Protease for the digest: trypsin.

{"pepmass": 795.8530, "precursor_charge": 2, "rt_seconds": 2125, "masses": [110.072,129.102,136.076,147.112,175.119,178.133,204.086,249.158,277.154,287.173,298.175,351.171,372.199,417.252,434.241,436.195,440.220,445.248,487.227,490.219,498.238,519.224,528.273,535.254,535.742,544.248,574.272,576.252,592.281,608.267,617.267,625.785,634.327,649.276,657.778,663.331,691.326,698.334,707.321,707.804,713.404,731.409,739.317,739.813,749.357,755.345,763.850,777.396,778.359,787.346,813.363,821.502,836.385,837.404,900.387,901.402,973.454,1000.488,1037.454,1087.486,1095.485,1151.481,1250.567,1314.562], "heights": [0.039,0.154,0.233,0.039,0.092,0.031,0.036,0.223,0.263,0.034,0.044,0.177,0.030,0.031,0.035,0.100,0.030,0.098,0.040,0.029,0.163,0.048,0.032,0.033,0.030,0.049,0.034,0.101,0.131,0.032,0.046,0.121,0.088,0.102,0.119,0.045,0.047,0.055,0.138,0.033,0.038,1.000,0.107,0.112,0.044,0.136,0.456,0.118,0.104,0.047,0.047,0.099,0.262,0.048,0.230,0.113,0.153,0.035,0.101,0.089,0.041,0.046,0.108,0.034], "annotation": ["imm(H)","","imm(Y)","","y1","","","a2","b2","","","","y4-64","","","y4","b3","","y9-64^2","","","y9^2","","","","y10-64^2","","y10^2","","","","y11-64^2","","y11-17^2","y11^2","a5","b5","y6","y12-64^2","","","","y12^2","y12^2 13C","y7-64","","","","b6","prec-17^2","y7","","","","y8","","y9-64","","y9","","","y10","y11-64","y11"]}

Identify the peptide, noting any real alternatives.
IYYNHSDYVGGM[Oxidation]R
ID confidence: near certain
Alternatives: none found

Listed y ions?
y1, y4, y6, y7, y8, y9, y10, y11 and y12.

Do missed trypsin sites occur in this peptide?
No.

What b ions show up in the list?
b2, b3, b5 and b6.